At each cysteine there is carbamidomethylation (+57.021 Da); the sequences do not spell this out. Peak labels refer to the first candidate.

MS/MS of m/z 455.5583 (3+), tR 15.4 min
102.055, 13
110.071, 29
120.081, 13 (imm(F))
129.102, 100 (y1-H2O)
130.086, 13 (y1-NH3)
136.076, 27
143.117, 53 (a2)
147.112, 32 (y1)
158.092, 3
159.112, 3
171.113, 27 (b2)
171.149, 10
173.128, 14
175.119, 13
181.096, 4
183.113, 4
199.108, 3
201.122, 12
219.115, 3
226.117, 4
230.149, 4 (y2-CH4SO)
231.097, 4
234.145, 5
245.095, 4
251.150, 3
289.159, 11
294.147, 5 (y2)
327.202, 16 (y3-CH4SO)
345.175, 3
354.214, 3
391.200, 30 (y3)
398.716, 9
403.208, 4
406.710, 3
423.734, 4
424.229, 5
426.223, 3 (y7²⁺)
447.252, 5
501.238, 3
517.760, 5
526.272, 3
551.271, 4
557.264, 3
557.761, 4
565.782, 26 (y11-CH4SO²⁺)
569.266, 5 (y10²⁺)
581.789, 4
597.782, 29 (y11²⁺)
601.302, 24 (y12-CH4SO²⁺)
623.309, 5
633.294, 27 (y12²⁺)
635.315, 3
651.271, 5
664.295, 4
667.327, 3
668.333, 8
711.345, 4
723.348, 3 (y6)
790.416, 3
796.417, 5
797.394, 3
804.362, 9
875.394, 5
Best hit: VAGGNDKQGFPM[+15.9949]K
Probability: 99%
Modifications: oxidation on M12
Formula: C58H93N17O19S
Theoretical neutral mass: 1363.6554 Da
Error: -1.7 ppm
Backbone bonds with an ion: 8 of 12
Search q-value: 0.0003
Protein match: 40S ribosomal protein S6 (100118087, A0A7M7G153)
Location: 52-64
Order not shown by the fragments: G4-D6, Q8-F10

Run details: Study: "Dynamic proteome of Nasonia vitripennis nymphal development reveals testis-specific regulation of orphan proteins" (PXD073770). This one is from Nasonia vitripennis. The protein sample was treated with trypsin for digestion. Measured on Q Exactive HF.